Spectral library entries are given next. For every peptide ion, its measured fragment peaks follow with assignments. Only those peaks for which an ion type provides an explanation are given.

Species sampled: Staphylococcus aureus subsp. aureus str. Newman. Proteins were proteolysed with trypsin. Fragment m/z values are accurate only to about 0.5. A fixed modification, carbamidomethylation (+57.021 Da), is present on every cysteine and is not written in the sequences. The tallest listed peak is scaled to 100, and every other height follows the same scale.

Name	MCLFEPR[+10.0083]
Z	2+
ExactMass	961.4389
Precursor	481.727
mz  INTENSITY [%]  assignment
264.09  5  a2
275.05  7  b2-NH3
282.21  23  y2
292.06  36  b2
405.20  21  b3
411.25  11  y3
412.37  3  y3 isotope
416.24  13  y6++
472.97  10  p-H2O++
524.34  4  a4
552.39  5  b4
558.35  53  y4
559.34  3  y4 isotope
671.47  100  y5
681.32  13  b5
831.48  16  y6
$$$$
Confidence in the match: 0.99

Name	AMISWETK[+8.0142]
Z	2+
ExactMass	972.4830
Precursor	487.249
mz  INTENSITY [%]  assignment
175.02  11  a2
203.01  17  b2
256.26  3  y2
316.24  6  b3
386.21  13  y6++ or b4-NH3
403.23  3  b4
451.74  6  y7++
478.14  14  p-H2O++
571.28  11  y4
658.36  51  y5
718.23  3  b6
771.48  100  y6
819.46  2  b7
$$$$
Confidence in the match: 0.99

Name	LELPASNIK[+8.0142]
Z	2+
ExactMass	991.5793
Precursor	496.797
mz  INTENSITY [%]  assignment
215.10  12  a2
243.09  46  b2
319.29  3  y6++
356.22  26  b3
375.72  23  y7++
487.55  25  p-H2O++
540.22  3  y5
637.46  100  y6
750.53  60  y7
751.46  1  y7 isotope
838.61  2  b8
$$$$
Confidence in the match: 0.99

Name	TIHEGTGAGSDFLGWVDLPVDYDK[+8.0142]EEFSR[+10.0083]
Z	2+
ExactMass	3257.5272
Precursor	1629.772
mz  INTENSITY [%]  assignment
548.28  5  y4
813.61  30  y6
893.56  5  b10-H2O
1026.68  15  b11
1091.53  39  y8
1206.59  12  y9
1286.70  11  b13
1311.01  4  y23++
1343.77  8  b14
1344.72  8  b14 isotope
1402.77  50  y11
1403.79  14  y11 isotope
1515.87  100  y12
1517.00  29  y12 isotope
1522.81  22  y27++
1529.82  11  b15
1530.73  6  b15 isotope
1712.01  7  y14-H2O
1725.97  7  b17-H2O
1729.83  15  y14
1731.01  13  y14 isotope
1743.84  32  b17
1744.83  29  b17 isotope
1839.01  11  b18-H2O
1915.99  4  y15
1954.25  6  b19
1972.91  16  y16
$$$$
Confidence in the match: 0.99

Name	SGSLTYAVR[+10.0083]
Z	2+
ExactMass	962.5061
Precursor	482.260
mz  INTENSITY [%]  assignment
185.16  3  y1
232.08  3  b3
284.17  4  y2
327.20  8  b4-H2O
345.18  4  b4
355.24  8  y3
401.17  32  y7-H2O++
428.20  9  b5-H2O
446.26  8  b5
473.21  100  p-H2O++
518.33  25  y4
581.31  2  a6
591.25  4  b6-H2O
609.35  5  b6
619.38  39  y5
662.34  2  b7-H2O
680.37  2  b7
732.45  8  y6
779.52  3  b8
819.59  4  y7
$$$$
Confidence in the match: 0.99